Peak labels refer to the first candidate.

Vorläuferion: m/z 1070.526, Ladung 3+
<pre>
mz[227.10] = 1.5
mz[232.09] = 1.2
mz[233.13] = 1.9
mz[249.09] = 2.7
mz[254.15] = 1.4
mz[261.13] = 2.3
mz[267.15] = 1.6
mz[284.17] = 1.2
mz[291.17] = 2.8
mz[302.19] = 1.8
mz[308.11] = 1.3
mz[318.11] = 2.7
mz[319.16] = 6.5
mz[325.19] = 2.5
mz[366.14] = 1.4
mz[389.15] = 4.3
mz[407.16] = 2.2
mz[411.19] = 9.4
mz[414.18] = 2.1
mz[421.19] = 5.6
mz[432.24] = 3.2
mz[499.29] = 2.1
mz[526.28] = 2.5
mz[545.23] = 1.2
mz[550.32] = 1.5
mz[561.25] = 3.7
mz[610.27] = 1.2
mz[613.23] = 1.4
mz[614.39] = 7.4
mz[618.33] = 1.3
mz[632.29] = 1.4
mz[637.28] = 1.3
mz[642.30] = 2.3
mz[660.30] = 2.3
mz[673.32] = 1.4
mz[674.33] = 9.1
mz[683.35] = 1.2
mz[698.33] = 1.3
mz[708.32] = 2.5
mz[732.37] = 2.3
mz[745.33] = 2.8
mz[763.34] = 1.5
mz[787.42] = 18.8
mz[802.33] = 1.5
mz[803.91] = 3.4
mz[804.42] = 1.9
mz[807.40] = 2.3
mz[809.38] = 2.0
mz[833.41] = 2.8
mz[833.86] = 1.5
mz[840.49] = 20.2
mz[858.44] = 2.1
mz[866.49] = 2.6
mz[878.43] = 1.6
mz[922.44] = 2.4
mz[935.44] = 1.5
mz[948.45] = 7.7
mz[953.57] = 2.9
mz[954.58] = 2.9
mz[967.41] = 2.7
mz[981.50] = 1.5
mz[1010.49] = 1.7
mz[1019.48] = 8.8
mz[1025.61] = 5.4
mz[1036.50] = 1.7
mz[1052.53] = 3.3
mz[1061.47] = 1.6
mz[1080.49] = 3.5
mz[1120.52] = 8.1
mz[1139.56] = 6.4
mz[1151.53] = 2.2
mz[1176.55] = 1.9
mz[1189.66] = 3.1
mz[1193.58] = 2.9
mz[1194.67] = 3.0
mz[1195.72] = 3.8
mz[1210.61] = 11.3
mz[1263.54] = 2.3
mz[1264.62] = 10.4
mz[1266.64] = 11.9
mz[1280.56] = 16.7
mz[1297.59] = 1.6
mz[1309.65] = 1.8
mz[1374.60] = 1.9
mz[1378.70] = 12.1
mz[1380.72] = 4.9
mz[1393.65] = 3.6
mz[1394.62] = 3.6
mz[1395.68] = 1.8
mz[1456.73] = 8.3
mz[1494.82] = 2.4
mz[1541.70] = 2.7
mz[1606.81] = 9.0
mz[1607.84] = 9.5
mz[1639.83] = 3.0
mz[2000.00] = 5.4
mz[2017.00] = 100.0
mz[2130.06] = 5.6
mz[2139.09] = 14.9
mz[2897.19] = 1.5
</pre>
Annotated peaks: 284.17 -> y2 +HK; 526.28 -> y4 +NQ; 866.49 -> y7 +NLI; 981.50 -> y8 +D; 1052.53 -> y9 +A; 1139.56 -> y10 +S; 1210.61 -> y11 +A; 1380.72 -> y13 +AV; 1606.81 -> y15 +PE; 803.91 -> y15^2; 2017.00 -> y19; 2130.06 -> y20 +I; 249.09 -> b2 +TM(+15.99); 407.16 -> b4 +SA; 660.30 -> b7 +PGV; 967.41 -> b9 +C(+57.02)F; 1080.49 -> b10 +I; 1193.58 -> b11 +I; 267.15 -> y2-NH3; 2000.00 -> y19-NH3; 1266.64 -> y23-H2O^2; 318.11 -> b3-H2O; 389.15 -> b4-H2O; 642.30 -> b7-H2O; 802.33 -> b8-H2O; 254.15 -> int. PGV; 411.19 -> int. PPTD; 414.18 -> int. PGVC(+57.02); 421.19 -> int. C(+57.02)FI; 561.25 -> int. PGVC(+57.02)F; 637.28 -> int. PPTDPE; 674.33 -> int. PGVC(+57.02)FI
Candidate: TM(+15.99)SAPGVC(+57.02)FIIPPTDPEAVASADNLINQHK (near certain)
Mods: oxidation on M2 and carbamidomethylation on C8
Matched intensity: 46%
Backbone bonds with an ion: 15 of 29
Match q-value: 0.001
Protein match: Periplakin isoform X1 (ppl, A0AC58IPA3)
Species: Danio rerio
Precursor neutral mass: 3208.556 Da
Order not fixed by the main ion series: T1-M2, S3-A4, P5-V7, C8-F9, P12-D15, P16-E17, A18-V19, N24-I26, N27-Q28, H29-K30

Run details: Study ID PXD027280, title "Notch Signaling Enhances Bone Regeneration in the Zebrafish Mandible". This one is from Danio rerio. The sample: material: regenerating mandible tissue. The peptides result from digestion with trypsin. The mass spectrometer was Q Exactive HF. Processing: isotope clusters collapsed and converted to charge 1; other peaks left as measured.